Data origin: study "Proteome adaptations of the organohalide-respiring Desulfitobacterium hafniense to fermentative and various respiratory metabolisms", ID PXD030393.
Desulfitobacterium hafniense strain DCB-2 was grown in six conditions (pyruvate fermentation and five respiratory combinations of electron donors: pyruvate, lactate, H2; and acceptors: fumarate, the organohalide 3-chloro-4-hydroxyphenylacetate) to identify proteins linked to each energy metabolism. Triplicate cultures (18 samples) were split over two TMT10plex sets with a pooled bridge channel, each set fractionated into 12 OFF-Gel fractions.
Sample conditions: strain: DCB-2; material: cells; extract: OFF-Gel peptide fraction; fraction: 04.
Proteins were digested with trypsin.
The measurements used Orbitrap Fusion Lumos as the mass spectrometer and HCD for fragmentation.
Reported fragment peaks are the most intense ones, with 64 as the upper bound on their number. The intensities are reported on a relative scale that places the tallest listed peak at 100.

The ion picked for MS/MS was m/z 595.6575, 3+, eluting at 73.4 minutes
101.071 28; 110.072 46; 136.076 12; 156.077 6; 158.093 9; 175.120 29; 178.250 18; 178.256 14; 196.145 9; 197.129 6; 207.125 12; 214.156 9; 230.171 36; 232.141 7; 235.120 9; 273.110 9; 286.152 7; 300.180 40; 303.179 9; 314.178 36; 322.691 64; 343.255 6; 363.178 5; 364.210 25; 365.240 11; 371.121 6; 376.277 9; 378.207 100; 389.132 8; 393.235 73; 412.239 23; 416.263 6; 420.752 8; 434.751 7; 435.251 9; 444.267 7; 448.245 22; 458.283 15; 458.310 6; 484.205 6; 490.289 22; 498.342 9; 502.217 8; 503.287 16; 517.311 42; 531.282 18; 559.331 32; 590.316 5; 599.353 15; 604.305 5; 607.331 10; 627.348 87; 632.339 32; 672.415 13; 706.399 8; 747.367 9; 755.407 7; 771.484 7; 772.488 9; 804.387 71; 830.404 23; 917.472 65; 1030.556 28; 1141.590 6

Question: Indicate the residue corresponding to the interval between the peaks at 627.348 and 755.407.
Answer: The peaks are 128.059 apart, matching glutamine (Q) with residue mass 128.059.

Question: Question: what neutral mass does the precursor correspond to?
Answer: Neutral mass: 1783.951 Da; formula: (m/z − 1.00728) × 3.

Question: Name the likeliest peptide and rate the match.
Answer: (+229.16)-YPHQIIGDDTIAGR (99%)

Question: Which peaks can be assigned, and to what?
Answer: 101.07 = Q immonium | 110.07 = H immonium | 136.08 = Y immonium | 158.09 = y1-NH3 | 175.12 = y1 | 207.13 = internal PH-CO | 230.17 = intact tag | 232.14 = y2 | 235.12 = internal PH | 286.15 = y3-NH3 | 303.18 = y3 | 314.18 = b3++ | 363.18 = internal PHQ | 365.24 = a1 | 378.21 = b4++ | 389.13 = internal GDDT | 393.24 = b1 | 416.26 = y4 | 434.75 = b5++ | 490.29 = b2 | 517.31 = y5 | 599.35 = a3 | 627.35 = b3 | 632.34 = y6 | 747.37 = y7 | 755.41 = b4 | 804.39 = y8 | 917.47 = y9 | 1030.56 = y10 | 1141.59 = y11-NH3

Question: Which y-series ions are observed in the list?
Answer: y1, y2, y3, y4, y5, y6, y7, y8, y9 and y10.

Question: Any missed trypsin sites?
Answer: None present.

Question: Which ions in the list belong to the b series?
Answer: b1, b2, b3, b4 and b5.

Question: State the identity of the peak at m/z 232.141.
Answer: The peak at m/z 232.141 belongs to y2, i.e. the last 2 residues (GR), charge 1+.